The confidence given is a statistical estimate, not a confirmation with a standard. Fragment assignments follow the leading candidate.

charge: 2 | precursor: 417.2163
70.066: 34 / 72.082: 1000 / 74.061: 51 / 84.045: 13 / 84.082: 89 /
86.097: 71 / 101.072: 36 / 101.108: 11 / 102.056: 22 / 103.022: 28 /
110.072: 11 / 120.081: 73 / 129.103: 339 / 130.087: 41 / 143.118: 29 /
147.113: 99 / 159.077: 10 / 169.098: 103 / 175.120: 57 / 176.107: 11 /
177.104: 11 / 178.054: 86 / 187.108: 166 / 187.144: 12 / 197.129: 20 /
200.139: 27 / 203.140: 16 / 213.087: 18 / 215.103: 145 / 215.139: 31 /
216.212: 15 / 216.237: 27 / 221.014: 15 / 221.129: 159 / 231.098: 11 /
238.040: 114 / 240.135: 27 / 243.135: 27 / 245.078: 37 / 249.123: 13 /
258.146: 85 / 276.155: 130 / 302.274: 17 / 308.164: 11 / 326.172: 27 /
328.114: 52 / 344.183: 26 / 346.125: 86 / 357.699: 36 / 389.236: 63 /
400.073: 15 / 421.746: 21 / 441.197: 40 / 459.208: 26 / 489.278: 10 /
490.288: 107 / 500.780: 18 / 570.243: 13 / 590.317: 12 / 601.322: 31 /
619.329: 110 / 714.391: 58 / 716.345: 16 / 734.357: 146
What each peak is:
ion	m/z
imm(V)	72.082
imm(T)	74.061
imm(E-18)	84.045
imm(K-17)	84.082
imm(L/I)	86.097
imm(K)	101.108
imm(E)	102.056
y(1)-18	129.103
y(1)-17	130.087
y(1)	147.113
a(2)	187.108
int. TL-28	187.144
int. TL-18	197.129
int. ET-18	213.087
b(2)	215.103
int. TL	215.139
int. ET	231.098
int. LE	243.135
int. DE	245.078
y(2)-18	258.146
y(2)	276.155
int. ETL-18	326.172
int. DET-18	328.114
int. ETL	344.183
int. DET	346.125
y(3)	389.236
int. DETL	459.208
y(4)	490.288
y(5)-18	601.322
y(5)	619.329
y(6)-18	716.345
y(6)	734.357
Hits:
#1 VDETLEK	99%
Monoisotopic mass: 832.4178 Da
Error: +0.3 ppm
Matched intensity: 73%
Cleavages seen: 6 of 6
From protein: Uncharacterized protein (Esi_0003_0221, D7FW46)
Residues: 95-101
Stretches of unproven order: none

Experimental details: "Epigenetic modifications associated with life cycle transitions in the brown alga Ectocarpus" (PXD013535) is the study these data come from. In terms of species, the sample is from Ectocarpus siliculosus. Sample details: strain: Ec32; material: histones from isolated nuclei; extract: acid-extracted histones, SDS-PAGE gel band, protease digest. The protease used was trypsin. These are HCD spectra acquired on Q Exactive HF-X.